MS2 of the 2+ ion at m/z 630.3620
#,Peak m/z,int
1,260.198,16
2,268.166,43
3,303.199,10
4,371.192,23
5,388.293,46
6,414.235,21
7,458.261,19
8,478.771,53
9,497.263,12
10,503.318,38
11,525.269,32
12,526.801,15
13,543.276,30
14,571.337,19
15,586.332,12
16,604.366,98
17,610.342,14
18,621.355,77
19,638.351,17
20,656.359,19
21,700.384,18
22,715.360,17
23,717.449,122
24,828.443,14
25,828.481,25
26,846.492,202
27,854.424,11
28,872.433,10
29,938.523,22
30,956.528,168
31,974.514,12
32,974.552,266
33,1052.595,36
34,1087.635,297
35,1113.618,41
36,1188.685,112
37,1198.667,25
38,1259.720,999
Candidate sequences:
  ATIQELTDKIK | 99%
Modified residues: none; Molecular formula: C55H98N14O19; Precursor error: -3.0 ppm; Intensity explained: 87%; Bonds covered: 10 of 10; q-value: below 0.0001; Neutral mass: 1258.709 Da; Residues whose order the peaks leave open: none
Ion assignments: 260.198 -> y2; 268.166 -> b3-H2O; 371.192 -> int(IQE); 388.293 -> y3; 414.235 -> b4; 458.261 -> int(LTDK); 478.771 -> y8-H2O++; 503.318 -> y4; 525.269 -> b5-H2O; 543.276 -> b5; 586.332 -> y10-NH3++; 604.366 -> y5; 621.355 -> p-H2O++; 638.351 -> b6-H2O; 656.359 -> b6; 717.449 -> y6; 828.481 -> y7-H2O; 846.492 -> y7; 854.424 -> b8-H2O; 872.433 -> b8; 974.552 -> y8; 1087.635 -> y9; 1113.618 -> b10; 1188.685 -> y10; 1259.720 -> p

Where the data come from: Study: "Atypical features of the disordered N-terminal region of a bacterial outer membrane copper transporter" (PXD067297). The sample is from Caulobacter vibrioides NA1000. The proteins had been digested by trypsin. What were the spectra measured on? timsTOF Pro.